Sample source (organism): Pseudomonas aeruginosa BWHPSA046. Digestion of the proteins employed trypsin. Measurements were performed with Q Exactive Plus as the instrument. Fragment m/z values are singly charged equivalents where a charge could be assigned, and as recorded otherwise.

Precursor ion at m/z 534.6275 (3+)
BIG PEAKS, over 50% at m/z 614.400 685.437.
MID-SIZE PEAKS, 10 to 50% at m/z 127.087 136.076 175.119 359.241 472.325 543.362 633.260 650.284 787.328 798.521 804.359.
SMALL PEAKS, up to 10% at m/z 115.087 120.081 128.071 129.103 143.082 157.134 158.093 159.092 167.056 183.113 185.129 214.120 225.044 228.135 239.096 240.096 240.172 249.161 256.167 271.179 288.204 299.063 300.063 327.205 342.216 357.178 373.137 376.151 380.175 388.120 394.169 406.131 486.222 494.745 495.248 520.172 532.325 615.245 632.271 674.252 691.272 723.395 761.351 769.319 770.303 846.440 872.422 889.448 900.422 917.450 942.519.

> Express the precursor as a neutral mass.
Using (m/z − 1.00728) × 3, the mass is 1600.861 Da.

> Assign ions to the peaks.
mz,ion
685.437,y7
614.400,y6
543.362,y5
472.325,y4
359.241,y3
804.359,b6
787.328,b6-NH3
633.260,b5
175.119,y1
798.521,y8
889.448,a7
228.135,b2
288.204,y2
185.129,IA internal
143.082,AA internal
157.134,IA-CO internal
115.087,AA-CO internal
394.169,b6-NH3^2
486.222,b4
917.450,b7
327.205,IAAA internal
373.137,NEE internal
342.216,y3-NH3
271.179,y2-NH3
388.120,EEM(+15.99)-H2O internal
615.245,b5-H2O
520.172,NEEM(+15.99) internal
900.422,b7-NH3
214.120,AAA internal
357.178,b3
256.167,IAA internal
158.093,y1-NH3
494.745,b8^2
406.131,EEM(+15.99) internal

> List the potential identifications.
1. INEEM(+15.99)K(+43.01)IAAALALR [highly likely]

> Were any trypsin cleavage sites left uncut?
None.

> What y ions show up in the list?
y1, y2, y3, y4, y5, y6, y7 and y8.

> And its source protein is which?
NADP-dependent malic enzyme (GNQ48_04050, A0A071L4M6), residues 336 to 349 (not unique: other genes encoding it, 5).

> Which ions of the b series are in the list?
b2, b3, b4, b5, b6, b7 and b8.